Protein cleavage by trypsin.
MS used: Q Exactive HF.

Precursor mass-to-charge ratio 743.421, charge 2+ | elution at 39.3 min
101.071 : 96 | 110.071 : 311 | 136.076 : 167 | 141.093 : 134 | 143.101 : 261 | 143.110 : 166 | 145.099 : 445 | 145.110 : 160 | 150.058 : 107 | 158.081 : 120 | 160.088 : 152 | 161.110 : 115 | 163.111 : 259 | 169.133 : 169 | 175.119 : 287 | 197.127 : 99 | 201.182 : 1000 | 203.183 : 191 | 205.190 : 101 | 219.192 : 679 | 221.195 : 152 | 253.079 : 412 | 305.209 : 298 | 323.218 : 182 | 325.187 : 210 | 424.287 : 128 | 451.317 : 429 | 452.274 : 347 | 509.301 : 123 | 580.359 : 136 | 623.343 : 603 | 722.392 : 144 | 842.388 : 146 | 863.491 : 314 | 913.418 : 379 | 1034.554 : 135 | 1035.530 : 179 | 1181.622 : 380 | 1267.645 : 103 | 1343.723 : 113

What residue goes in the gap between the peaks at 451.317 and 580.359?
The match is glutamate (E): gap 129.042, residue mass 129.043.

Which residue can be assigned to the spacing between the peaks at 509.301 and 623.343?
The observed gap, 114.042, agrees with the residue mass of asparagine (N), 114.043.

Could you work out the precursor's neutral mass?
Taking the proton mass 1.00728 off the m/z and then multiplying by 2 gives 1484.827 Da.

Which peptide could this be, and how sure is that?
(+304.21)-FGNPWEK(+304.21)
Posterior probability: 99%

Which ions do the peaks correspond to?
305.209 (cleaved tag), 424.287 (a1), 451.317 (y1), 509.301 (b2), 580.359 (y2), 623.343 (b3), 863.491 (y4), 1034.554 (y6)

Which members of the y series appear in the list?
y1, y2, y4 and y6.